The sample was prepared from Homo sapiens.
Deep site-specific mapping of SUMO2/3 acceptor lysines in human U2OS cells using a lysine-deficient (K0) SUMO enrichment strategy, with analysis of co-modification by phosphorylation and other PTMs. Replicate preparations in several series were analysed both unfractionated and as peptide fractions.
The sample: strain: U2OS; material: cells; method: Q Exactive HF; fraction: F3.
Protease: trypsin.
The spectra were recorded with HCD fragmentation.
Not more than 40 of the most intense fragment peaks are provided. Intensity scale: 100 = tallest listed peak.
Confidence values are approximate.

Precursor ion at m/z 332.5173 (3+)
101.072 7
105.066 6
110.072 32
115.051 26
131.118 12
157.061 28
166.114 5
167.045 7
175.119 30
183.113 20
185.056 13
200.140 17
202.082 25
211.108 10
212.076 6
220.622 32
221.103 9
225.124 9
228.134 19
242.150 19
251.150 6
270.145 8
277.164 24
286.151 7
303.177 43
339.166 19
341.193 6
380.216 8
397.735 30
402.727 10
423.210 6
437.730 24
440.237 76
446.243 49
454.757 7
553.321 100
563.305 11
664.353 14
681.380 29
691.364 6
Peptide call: SNLQIHQR
Confidence: confident
PTMs: none; Calculated mass: 994.5308 Da; Mass error: -0.8 ppm; Bonds covered: 7 of 7; Source protein: Zinc finger protein 214 (ZNF214, Q9UL59); Protein positions: 427-434; Precursor neutral mass: 994.530 Da; Order taken from the database: none
Peak identities:
101.072 7 Imm-Q
105.066 6 ?
110.072 32 Imm-H
115.051 26 ?
131.118 12 ?
157.061 28 ?
166.114 5 ?
167.045 7 ?
175.119 30 y(1)
183.113 20 ?
185.056 13 b(2)-17
200.140 17 int. NL-28
202.082 25 b(2)
211.108 10 ?
212.076 6 ?
220.622 32 y(3)(2+)
221.103 9 ?
225.124 9 ?
228.134 19 int. NL
242.150 19 int. LQ
251.150 6 int. IH
270.145 8 ?
277.164 24 y(4)(2+)
286.151 7 y(2)-17
303.177 43 y(2)
339.166 19 ?
341.193 6 y(5)(2+)
380.216 8 ?
397.735 30 y(6)(2+)
402.727 10 ?
423.210 6 y(3)-17
437.730 24 ?
440.237 76 y(3)
446.243 49 y(7)-17(2+)
454.757 7 y(7)(2+)
553.321 100 y(4)
563.305 11 ?
664.353 14 y(5)-17
681.380 29 y(5)
691.364 6 ?